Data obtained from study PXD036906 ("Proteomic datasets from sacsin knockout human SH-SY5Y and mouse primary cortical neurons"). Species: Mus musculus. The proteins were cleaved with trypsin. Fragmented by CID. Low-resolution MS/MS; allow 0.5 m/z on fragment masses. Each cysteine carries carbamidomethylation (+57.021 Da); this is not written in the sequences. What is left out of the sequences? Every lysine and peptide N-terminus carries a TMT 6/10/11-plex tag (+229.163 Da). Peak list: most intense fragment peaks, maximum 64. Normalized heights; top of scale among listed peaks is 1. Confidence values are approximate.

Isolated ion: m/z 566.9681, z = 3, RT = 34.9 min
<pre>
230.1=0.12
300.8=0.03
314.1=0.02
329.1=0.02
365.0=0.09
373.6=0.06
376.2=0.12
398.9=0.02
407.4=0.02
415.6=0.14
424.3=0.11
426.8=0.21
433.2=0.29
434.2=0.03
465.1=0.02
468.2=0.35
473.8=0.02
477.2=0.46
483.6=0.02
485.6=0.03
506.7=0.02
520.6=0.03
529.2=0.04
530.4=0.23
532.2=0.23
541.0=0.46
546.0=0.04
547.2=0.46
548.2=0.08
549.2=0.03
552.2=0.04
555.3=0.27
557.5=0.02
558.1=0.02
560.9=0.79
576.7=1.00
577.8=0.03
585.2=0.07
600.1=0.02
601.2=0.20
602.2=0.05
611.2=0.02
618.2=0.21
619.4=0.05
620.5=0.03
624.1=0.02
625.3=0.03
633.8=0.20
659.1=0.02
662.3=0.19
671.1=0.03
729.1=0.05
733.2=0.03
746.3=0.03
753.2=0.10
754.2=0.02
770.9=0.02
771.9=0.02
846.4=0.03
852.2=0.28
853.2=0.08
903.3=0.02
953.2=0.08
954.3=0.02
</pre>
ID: CAYEVTQANGK
Chance of being right: 99%
Modifications: only the fixed ones
Explained intensity: 80%
Bond coverage: 8 of 10
Organism: Mus musculus
Measured neutral mass: 1697.882 Da
Residues the ladder does not order: C1-Y3
Ions assigned:
373.6  y5^2
376.2  y1
415.6  y6-NH3^2 or y6-H2O^2
424.3  y6^2
426.8  b5^2
433.2  y2
434.2  y2 iso1
468.2  b6-H2O^2
473.8  y7^2
477.2  b6^2
532.2  b7-H2O^2
541.0  b7^2
547.2  y3
548.2  y3 iso1
560.9  precursor-H2O^3
576.7  b8^2
601.2  y4-NH3
602.2  y4-NH3 iso1
618.2  y4
624.1  b3
633.8  b9^2
662.3  b10^2
746.3  y5
753.2  b4
754.2  b4 iso1
852.2  b5
853.2  b5 iso1
953.2  b6
954.3  b6 iso1